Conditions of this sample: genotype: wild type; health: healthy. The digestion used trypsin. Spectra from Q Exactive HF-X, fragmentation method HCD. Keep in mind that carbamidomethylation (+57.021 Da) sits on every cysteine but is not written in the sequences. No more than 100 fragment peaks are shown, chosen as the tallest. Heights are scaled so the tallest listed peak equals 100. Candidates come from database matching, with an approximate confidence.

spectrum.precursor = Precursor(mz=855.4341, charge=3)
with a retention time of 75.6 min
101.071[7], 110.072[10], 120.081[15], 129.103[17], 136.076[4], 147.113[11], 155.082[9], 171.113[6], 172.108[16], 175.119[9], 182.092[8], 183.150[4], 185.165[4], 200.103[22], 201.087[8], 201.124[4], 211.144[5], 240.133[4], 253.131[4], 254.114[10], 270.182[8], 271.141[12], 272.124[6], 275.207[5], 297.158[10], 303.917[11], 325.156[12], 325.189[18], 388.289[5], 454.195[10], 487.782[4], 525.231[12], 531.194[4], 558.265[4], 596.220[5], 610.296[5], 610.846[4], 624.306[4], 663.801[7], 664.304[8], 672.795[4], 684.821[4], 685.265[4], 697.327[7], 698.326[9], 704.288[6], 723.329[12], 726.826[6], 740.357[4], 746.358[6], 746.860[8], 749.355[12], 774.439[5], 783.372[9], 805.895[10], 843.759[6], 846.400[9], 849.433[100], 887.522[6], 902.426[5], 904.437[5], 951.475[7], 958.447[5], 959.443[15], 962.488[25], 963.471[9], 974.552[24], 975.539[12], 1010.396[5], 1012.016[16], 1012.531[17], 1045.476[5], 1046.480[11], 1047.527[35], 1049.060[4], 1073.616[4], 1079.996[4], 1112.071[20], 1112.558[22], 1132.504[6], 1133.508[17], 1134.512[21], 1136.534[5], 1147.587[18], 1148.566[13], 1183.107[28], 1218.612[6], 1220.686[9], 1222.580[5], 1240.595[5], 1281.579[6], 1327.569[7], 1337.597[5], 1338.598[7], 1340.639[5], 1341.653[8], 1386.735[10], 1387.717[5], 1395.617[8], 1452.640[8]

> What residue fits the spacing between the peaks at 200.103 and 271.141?
The separation is 71.038, consistent with alanine (A) at residue mass 71.037.

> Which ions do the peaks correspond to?
y1 (147.11); y2 (275.21); y3 (388.29); y6 (774.44); y7 (887.52); y8 (974.55); y8^2+ (487.78); y9 (1073.62); y10 (1220.69); y10^2+ (610.85); y16^2+ (962.49); y17^2+ (1012.02); y18^2+ (1047.53); y19^2+ (1112.07); y20^2+ (1147.59); y21^2+ (1183.11); y22^2+ (1218.61); b2 (200.10); b3 (271.14); b13^2+ (672.80); y1-H2O (129.10); b2-H2O (182.09); b3-H2O (253.13); b3-NH3 (254.11); b4-NH3 (325.16); b5-NH3 (454.20); b6-NH3 (525.23); b7-NH3 (624.31); b13-NH3 (1327.57); b13-H2O^2+ (663.80); b13-NH3^2+ (664.30); b20-H2O^2+ (1080.00); b21-H2O^2+ (1136.53); a1 (101.07); a2 (172.11); precursor-H2O^3+ (849.43); AV internal (171.11); AE internal (201.09); SL internal (201.12); AAE internal (272.12); F immonium (120.08)

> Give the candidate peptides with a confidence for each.
  QAAAEAVSERDTDFVSLQEELKK [very high]
Likely also present: GSLGGGFSSGGFSGGSFSR/2 at m/z 854.39, with y1 (175.12); y6 (610.30); y7 (697.33); y11 (1045.48); y12 (1132.50)